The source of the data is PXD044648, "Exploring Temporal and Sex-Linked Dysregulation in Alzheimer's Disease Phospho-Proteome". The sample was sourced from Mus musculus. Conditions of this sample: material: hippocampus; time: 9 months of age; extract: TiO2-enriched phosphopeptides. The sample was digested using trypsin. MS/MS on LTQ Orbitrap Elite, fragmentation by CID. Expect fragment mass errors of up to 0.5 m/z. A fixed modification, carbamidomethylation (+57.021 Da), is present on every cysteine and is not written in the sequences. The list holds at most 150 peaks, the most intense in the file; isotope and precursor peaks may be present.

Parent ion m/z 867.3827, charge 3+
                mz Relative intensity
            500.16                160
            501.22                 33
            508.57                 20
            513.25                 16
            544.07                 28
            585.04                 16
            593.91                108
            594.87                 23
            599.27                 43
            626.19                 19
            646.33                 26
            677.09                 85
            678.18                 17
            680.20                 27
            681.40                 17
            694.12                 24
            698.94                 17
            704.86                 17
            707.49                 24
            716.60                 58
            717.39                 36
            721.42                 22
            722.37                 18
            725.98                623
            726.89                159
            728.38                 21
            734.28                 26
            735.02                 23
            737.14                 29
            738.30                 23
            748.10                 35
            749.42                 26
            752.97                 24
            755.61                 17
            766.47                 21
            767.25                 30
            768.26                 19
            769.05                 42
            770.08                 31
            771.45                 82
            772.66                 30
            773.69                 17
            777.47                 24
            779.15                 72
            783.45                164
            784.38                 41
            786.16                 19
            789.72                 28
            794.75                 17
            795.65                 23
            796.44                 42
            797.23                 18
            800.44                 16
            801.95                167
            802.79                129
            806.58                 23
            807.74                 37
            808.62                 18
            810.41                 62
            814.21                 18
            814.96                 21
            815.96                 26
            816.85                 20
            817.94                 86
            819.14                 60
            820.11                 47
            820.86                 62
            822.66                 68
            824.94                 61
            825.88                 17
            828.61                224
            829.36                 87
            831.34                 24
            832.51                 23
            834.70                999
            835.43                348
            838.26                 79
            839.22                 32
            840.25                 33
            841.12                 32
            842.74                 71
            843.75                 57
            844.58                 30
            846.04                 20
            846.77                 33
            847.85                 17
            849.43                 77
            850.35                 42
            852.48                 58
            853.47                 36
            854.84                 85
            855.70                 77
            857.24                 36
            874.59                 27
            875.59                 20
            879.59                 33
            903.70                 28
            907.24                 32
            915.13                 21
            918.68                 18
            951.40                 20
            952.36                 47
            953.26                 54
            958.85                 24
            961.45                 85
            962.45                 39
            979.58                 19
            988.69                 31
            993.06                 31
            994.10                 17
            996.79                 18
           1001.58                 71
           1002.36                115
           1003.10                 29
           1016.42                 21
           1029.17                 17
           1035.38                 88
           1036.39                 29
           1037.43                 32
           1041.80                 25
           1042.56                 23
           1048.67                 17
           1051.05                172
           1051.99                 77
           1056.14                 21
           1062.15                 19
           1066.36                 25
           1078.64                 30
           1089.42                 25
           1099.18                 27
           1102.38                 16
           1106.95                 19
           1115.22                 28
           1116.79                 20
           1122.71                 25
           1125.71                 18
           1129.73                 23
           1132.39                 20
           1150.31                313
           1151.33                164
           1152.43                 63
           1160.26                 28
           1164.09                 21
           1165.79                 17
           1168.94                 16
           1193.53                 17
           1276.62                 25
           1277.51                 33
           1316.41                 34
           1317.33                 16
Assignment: VVTTHS(+79.97)SGWDPS(+79.97)PGASFQVPEVR
Chance of being right: 35%
Lower-ranked matches: VVTT(+79.97)HSSGWDPS(+79.97)PGASFQVPEVR, probability 20%; VVT(+79.97)THSSGWDPS(+79.97)PGASFQVPEVR, probability 20%; VVTTHSS(+79.97)GWDPS(+79.97)PGASFQVPEVR, probability 20%
Positional isomers that this scan does not fully resolve.
Protein: MAP6 domain-containing protein 1 (Map6d1, Q14BB9) | Species: Mus musculus | Neutral mass: 2599.126 Da
Labelled peaks under the best match: 834.70 is precursor-H3PO4 3+; 725.98 is y13 2+; 1150.31 is b10; 1051.05 is b19 2+; 783.45 is y14 2+; 1151.33 is b10 isotope; 500.16 is y4; 1002.36 is b19-H3PO4 2+; 593.91 is y11 2+; 1035.38 is b9; 854.84 is b16-H2O 2+; 677.09 is y13-H3PO4 2+ or y12 2+; 961.45 is y8; 771.45 is b15-H3PO4 2+; 599.27 is y5; 962.45 is y8 isotope; 501.22 is y4 isotope; 1036.39 is b9 isotope; 1089.42 is y10